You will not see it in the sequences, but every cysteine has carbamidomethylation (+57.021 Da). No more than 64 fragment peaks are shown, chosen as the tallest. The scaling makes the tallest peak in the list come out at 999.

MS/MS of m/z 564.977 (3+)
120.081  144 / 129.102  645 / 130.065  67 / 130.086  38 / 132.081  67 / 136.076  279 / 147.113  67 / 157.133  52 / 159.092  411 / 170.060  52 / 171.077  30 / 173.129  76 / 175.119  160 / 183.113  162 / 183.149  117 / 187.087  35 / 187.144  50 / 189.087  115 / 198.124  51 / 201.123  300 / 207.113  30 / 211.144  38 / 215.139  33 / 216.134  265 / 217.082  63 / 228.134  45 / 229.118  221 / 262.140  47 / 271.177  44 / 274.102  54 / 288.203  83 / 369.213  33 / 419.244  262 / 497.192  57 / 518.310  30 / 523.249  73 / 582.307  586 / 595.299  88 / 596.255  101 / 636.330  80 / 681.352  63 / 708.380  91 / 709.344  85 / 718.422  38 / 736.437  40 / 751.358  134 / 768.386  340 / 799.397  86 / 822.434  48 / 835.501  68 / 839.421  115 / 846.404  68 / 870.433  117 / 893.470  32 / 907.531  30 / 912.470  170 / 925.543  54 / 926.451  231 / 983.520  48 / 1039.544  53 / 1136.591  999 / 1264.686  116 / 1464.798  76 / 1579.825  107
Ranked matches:
1. LDLSKPISAWYMLR (99%)
Mods: none; Monoisotopic mass: 1691.9069 Da; Share of listed intensity explained: 61%; Bonds covered: 12 of 13; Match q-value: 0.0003; Source protein: Uncharacterized protein (NEMVEDRAFT_v1g247335, A7STM9); Protein positions: 743-756; Taxon: Nematostella vectensis; Order taken from the database: L3-S4
Fragment annotation: Imm-Y = 136.076, Imm-W = 159.092, y1 = 175.119, int(PI-28) = 183.149, int(SK-18) = 198.124, a2 = 201.123, int(PI) = 211.144, int(SK) = 216.134, b2 = 229.118, y2-17 = 271.177, y2 = 288.203, int(PISA) = 369.213, y3 = 419.244, y4 = 582.307, y5-17 = 751.358, y5 = 768.386, y6 = 839.421, b9-18 = 907.531, b9 = 925.543, y7 = 926.451, y8 = 1039.544, y9 = 1136.591, y10 = 1264.686, y12 = 1464.798, y13 = 1579.825

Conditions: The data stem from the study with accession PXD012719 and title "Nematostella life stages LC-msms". The biological material was derived from Nematostella vectensis. Digestion of the proteins employed trypsin. Data acquired on Q Exactive. Fragments with a clear isotope pattern were recalculated as singly charged ions.